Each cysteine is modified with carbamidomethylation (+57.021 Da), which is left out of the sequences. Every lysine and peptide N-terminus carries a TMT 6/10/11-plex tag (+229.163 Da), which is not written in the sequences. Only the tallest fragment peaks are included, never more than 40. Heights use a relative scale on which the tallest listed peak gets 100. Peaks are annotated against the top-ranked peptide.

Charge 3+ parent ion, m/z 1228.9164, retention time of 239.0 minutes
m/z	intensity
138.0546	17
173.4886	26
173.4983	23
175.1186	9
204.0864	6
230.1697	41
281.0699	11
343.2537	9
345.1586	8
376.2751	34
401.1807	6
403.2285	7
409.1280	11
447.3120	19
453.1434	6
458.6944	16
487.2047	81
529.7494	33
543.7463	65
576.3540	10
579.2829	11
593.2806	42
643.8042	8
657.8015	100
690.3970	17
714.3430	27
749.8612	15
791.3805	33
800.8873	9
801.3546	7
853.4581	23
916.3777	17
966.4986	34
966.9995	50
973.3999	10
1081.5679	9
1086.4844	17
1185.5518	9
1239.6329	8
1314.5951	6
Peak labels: 376.2751 -> y1 +K; 447.3120 -> y2 +A; 576.3540 -> y3 +E; 690.3970 -> y4 +N; 853.4581 -> y5 +Y; 1081.5679 -> y7 +LD; 1239.6329 -> y9 +SA; 801.3546 -> b4; 401.1807 -> b4++; 916.3777 -> b5 +D; 458.6944 -> b5++; 973.3999 -> b6 +G; 487.2047 -> b6++; 1086.4844 -> b7 +L; 543.7463 -> b7++; 1185.5518 -> b8 +V; 593.2806 -> b8++; 1314.5951 -> b9 +E; 657.8015 -> b9++; 714.3430 -> b10++ +L; 749.8612 -> b11++ +A; 791.3805 -> b12-H2O++; 345.1586 -> internal ICA; 230.1697 -> tag ion
Putative peptide: CHQ[-17.0265]YDGLVELATICALCNDSALDYNEAK, likely
Neutral mass: 3683.727 Da

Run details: Sample source (organism): Sus scrofa domesticus. Myocardial proteins were digested with trypsin on 30K filters and labelled with TMT10plex. Peptides were separated on a 50 cm C18 nano-column with a 300 min gradient and analysed on an Orbitrap Fusion by DDA with HCD fragmentation. Experimental condition: strain: Large White; material: myocardial tissue. Enzyme used for proteolysis: trypsin. Spectra were recorded on Orbitrap Fusion using HCD fragmentation.